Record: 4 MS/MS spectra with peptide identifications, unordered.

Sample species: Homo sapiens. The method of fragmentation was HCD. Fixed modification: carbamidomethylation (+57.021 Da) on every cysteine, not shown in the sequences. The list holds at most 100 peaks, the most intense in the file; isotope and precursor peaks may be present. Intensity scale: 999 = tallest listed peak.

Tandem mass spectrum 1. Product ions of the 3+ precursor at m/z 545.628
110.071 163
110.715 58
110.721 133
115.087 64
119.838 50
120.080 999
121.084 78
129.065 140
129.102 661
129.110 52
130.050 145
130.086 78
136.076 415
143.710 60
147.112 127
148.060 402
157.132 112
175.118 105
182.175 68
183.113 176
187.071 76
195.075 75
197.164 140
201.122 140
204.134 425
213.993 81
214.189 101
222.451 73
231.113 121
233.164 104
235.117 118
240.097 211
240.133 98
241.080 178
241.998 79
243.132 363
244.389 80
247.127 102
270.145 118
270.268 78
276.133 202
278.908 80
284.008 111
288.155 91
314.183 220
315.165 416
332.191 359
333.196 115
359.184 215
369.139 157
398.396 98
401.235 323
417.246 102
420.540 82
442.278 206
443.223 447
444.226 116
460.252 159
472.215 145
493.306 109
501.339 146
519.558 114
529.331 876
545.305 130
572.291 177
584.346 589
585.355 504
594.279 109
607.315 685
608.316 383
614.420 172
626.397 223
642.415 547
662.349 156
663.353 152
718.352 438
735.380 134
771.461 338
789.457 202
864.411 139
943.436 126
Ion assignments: 147.112 y1 +K, 204.134 y2 +G, 332.191 y3 +Q, 460.252 y4 +Q, 607.315 y5 +F, 735.380 y6 +Q, 864.411 y7 +E, 529.331 b5, 642.415 b6 +L, 771.461 b7 +E, 129.102 y1-H2O, 130.086 y1-NH3, 314.183 y3-H2O, 315.165 y3-NH3, 443.223 y4-NH3, 718.352 y6-NH3, 214.189 a2, 501.339 a5, 614.420 a6, 183.113 int(IS-H2O), 201.122 int(IS), 243.132 int(LE), 270.145 int(ISS-H2O), 276.133 int(QF), 288.155 int(ISS), 401.235 int(ISSL), 120.080 imm. F, 121.084 imm. F M+1, 333.196 y3 M+1, 444.226 y4-NH3 M+1, 608.316 y5 M+1
Likeliest peptide: KISSLLEEQFQQGK
Assignment confidence: very high
Elemental formula: C72H119N19O24

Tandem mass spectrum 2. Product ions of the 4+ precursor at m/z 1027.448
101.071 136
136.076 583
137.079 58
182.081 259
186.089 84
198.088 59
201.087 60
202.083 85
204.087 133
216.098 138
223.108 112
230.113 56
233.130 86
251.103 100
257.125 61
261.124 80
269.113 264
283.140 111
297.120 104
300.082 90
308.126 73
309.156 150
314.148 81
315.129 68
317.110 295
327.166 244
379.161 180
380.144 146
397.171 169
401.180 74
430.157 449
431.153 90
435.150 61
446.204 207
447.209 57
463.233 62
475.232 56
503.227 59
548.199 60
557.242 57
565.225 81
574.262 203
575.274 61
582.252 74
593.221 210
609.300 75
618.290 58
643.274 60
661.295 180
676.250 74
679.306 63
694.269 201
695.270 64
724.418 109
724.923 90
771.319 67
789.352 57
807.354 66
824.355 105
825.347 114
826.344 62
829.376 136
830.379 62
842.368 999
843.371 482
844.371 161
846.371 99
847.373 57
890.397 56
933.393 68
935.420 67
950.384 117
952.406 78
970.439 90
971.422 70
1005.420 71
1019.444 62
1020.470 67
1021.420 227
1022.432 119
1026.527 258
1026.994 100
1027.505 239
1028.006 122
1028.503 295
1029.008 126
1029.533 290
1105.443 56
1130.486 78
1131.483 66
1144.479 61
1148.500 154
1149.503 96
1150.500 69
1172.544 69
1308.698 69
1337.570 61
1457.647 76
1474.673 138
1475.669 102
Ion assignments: 182.081 y1 +Y, 269.113 y2 +S, 397.171 y3 +Q, 582.252 y5 +GQ, 842.368 y7 +PY, 1144.479 y10 +SSQ, 201.087 b2 +(ac)-AS, 315.129 b3 +N, 430.157 b4 +D, 593.221 b5 +Y, 694.269 b6 +T, 950.384 b8 +QQ, 1021.420 b9 +A, 1337.570 b12 +TQS, 251.103 y2-H2O, 379.161 y3-H2O, 380.144 y3-NH3, 565.225 y5-NH3, 824.355 y7-H2O, 825.347 y7-NH3, 952.406 y8-H2O, 297.120 b3-H2O, 676.250 b6-H2O, 1105.443 b10-NH3, 186.089 int(GQ), 198.088 int(QS-H2O), 202.083 int(SN), 216.098 int(QS), 230.113 int(TQ), 233.130 int(YP-CO), 257.125 int(QQ), 261.124 int(YP), 283.140 int(QPG), 308.126 int(SYG), 309.156 int(PTQ-H2O), 314.148 int(GQQ), 317.110 int(SND), 327.166 int(PTQ), 401.180 int(GQQS), 446.204 int(QPYG), 503.227 int(PGQGY), 574.262 int(PYGQQ), 609.300 int(PTQPGQ), 661.295 int(PYGQQS), 101.071 imm. Q, 136.076 imm. Y, 137.079 imm. Y M+1, 447.209 int(QPYG) M+1, 695.270 b6 M+1, 826.344 y7-NH3 M+1, 843.371 y7 M+1, 844.371 y7 M+2, 1022.432 b9 M+1
Likeliest peptide: (ac)-ASNDYTQQATQSYGAYPTQPGQGYSQQSSQPYGQQSY
Assignment confidence: high
Elemental formula: C176H248N48O67

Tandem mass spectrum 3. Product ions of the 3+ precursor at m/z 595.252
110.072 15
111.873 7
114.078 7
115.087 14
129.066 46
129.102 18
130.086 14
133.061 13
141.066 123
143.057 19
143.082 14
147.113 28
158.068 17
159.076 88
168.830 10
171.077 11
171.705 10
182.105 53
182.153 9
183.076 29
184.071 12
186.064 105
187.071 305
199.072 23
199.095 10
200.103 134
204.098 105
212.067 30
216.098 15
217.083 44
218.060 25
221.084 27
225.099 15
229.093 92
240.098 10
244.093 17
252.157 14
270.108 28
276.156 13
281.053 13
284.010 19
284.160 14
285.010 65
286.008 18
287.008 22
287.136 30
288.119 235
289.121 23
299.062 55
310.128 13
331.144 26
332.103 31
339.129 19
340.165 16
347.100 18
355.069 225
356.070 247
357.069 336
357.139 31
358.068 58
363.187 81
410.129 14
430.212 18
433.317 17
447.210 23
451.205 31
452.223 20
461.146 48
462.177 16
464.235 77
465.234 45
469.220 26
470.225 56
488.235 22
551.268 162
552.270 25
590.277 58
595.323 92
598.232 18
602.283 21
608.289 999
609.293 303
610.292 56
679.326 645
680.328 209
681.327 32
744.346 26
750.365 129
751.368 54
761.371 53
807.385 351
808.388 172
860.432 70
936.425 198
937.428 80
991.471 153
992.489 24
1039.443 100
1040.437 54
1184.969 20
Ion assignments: 147.113 y1 +K, 276.156 y2 +E, 363.187 y3 +S, 464.235 y4 +T, 551.268 y5 +S, 608.289 y6 +G, 679.326 y7 +A, 340.165 y7^2, 750.365 y8 +A, 807.385 y9 +G, 936.425 y10 +E, 129.102 y1-H2O, 130.086 y1-NH3, 447.210 y4-NH3, 590.277 y6-H2O, 115.087 int(AA-CO), 129.066 int(GA), 143.082 int(AA), 159.076 int(EG-CO), 187.071 int(EG), 199.072 int(SE-H2O), 200.103 int(GAA), 216.098 int(AGS), 217.083 int(SE), 229.093 int(NN), 287.136 int(AAGS), 347.100 int(CEG), 461.146 int(NCEG), 465.234 y4 M+1, 552.270 y5 M+1, 609.293 y6 M+1, 610.292 y6 M+2, 680.328 y7 M+1, 681.327 y7 M+2, 751.368 y8 M+1, 808.388 y9 M+1, 937.428 y10 M+1
Likeliest peptide: (carb)-DTSLNNCEGAAGSTSEK
Assignment confidence: very high
Elemental formula: C67H110N22O33S

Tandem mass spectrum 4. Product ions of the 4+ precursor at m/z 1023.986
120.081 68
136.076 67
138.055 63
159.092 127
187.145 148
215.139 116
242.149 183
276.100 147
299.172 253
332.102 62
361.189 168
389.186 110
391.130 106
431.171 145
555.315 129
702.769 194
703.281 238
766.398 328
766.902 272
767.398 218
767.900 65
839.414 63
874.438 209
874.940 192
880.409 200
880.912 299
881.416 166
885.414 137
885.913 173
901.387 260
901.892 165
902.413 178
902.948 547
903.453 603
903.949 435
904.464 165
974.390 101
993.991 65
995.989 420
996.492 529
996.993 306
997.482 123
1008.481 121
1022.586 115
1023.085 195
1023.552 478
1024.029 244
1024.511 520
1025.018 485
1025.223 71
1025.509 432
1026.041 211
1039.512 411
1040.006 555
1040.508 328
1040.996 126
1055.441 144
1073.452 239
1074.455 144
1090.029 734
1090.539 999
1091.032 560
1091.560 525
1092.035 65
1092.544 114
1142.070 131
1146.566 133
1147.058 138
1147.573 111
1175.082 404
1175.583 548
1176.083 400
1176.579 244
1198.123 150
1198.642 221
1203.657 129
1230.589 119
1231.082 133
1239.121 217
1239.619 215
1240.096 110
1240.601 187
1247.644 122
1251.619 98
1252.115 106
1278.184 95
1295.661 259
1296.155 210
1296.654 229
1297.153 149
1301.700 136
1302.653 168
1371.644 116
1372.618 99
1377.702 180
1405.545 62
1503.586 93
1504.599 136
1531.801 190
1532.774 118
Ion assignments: 1203.657 y10, 1531.801 y13 +PCA, 766.398 y13^2, 874.438 y15^2 +SE, 902.948 y16^2 +G, 995.989 y17^2 +W, 1039.512 y18^2 +S, 1090.029 y19^2 +T, 1146.566 y20^2 +I, 1175.082 y21^2 +G, 1239.121 y22^2 +Q, 1295.661 y23^2 +L, 391.130 b3 +(ac)-TCS, 974.390 b10, 1073.452 b11 +V, 1230.589 y22-NH3^2, 1055.441 b11-H2O, 276.100 a2, 187.145 int(IT-CO), 215.139 int(IT), 242.149 int(LQ), 299.172 int(LQG), 332.102 int(CNG), 431.171 int(VCNG), 136.076 imm. Y, 159.092 imm. W, 766.902 y13^2 M+1, 767.398 y13^2 M+2, 767.900 y13^2 M+3, 874.940 y15^2 M+1, 903.453 y16^2 M+1, 903.949 y16^2 M+2, 996.492 y17^2 M+1, 996.993 y17^2 M+2, 1040.006 y18^2 M+1, 1040.508 y18^2 M+2, 1074.455 b11 M+1, 1090.539 y19^2 M+1, 1091.032 y19^2 M+2, 1147.058 y20^2 M+1, 1175.583 y21^2 M+1, 1176.083 y21^2 M+2, 1176.579 y21^2 M+3, 1231.082 y22-NH3^2 M+1, 1239.619 y22^2 M+1, 1296.155 y23^2 M+1, 1296.654 y23^2 M+2, 1297.153 y23^2 M+3
Likeliest peptide: (ac)-TCSGDSGGPLVCNGVLQGITSWGSEPCALPERPSLYTK
Assignment confidence: very high
Elemental formula: C174H274N48O60S3